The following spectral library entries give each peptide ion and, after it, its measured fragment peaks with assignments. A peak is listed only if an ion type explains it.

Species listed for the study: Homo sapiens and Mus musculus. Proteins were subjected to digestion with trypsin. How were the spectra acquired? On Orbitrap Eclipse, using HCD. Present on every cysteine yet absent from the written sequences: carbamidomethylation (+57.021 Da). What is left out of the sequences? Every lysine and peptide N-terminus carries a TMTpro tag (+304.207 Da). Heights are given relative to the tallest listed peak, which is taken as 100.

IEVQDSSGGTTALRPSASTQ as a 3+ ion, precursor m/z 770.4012
147.076 ... 19 [y1]
157.097 ... 3 [internal PS-CO]
167.081 ... 4 [internal PS-H2O]
185.092 ... 8 [internal PS]
198.087 ... 3 [internal GGT-H2O]
216.098 ... 3 [internal GGT]
228.134 ... 4 [internal VQ]
230.113 ... 3 [y2-H2O]
231.098 ... 3 [y2-NH3]
238.118 ... 4 [internal PSA-H2O]
244.093 ... 10 [internal QD]
248.124 ... 10 [y2]
256.129 ... 6 [internal PSA]
305.214 ... 15 [tag ion]
343.161 ... 8 [internal VQD]
390.304 ... 14 [a1]
418.299 ... 39 [b1]
519.347 ... 5 [a2]
547.341 ... 100 [b2]
590.279 ... 13 [y6]
618.415 ... 8 [a3]
628.400 ... 4 [b3-H2O]
646.410 ... 56 [b3]
729.353 ... 4 [y7-NH3]
746.380 ... 12 [y7]
746.473 ... 3 [a4]
774.468 ... 21 [b4]
841.451 ... 3 [y8-H2O]
859.462 ... 21 [y8]
872.470 ... 3 [b5-NH3]
889.495 ... 24 [b5]
912.489 ... 3 [y9-H2O]
930.500 ... 23 [y9]
958.519 ... 5 [b6-H2O]
976.527 ... 8 [b6]
1013.534 ... 4 [y10-H2O]
1031.547 ... 26 [y10]
1063.559 ... 4 [b7]
1120.579 ... 3 [b8]
1132.596 ... 7 [y11]
1177.601 ... 3 [b9]
1189.615 ... 11 [y12]
1228.629 ... 6 [y13-H2O]
1246.638 ... 21 [y13]
1315.660 ... 3 [y14-H2O]
1333.669 ... 10 [y14]
1402.691 ... 3 [y15-H2O]
1420.701 ... 5 [y15]
1535.728 ... 3 [y16]
Certainty: 0.99

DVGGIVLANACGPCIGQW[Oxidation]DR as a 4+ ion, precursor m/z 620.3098
155.081 ... 3 [internal GP]
157.133 ... 3 [internal LA-CO]
158.092 ... 6 [y1-NH3]
175.119 ... 22 [y1]
185.129 ... 5 [internal LA]
185.165 ... 5 [internal IV-CO]
186.087 ... 11 [internal AN]
213.160 ... 5 [internal IV]
218.059 ... 3 [internal CG]
230.096 ... 5 [internal PC-CO]
237.608 ... 2 [y3-H2O++]
257.124 ... 7 [internal ANA]
258.091 ... 7 [internal PC]
273.120 ... 2 [y2-NH3]
290.146 ... 6 [y2]
299.172 ... 6 [internal LAN]
305.215 ... 9 [tag ion]
315.112 ... 8 [internal CGP]
346.118 ... 3 [internal NAC]
370.209 ... 3 [internal LANA]
420.242 ... 19 [b1]
474.210 ... 4 [y3-H2O]
475.194 ... 4 [y3-NH3]
492.221 ... 10 [y3]
519.310 ... 9 [b2]
524.237 ... 5 [y8++]
576.331 ... 12 [b3]
603.252 ... 3 [y4-NH3]
605.358 ... 6 [a4]
633.353 ... 100 [b4]
660.274 ... 5 [y5-NH3]
677.300 ... 59 [y5]
718.442 ... 24 [a5]
746.437 ... 81 [b5]
790.384 ... 23 [y6]
817.511 ... 2 [a6]
845.505 ... 34 [b6]
933.388 ... 3 [y7-NH3]
950.414 ... 14 [y7]
958.589 ... 6 [b7]
1029.624 ... 3 [b8]
1047.467 ... 22 [y8]
1087.462 ... 3 [y9-NH3]
1104.488 ... 35 [y9]
1264.518 ... 15 [y10]
1335.556 ... 6 [y11]
1449.598 ... 3 [y12]
Certainty: 0.90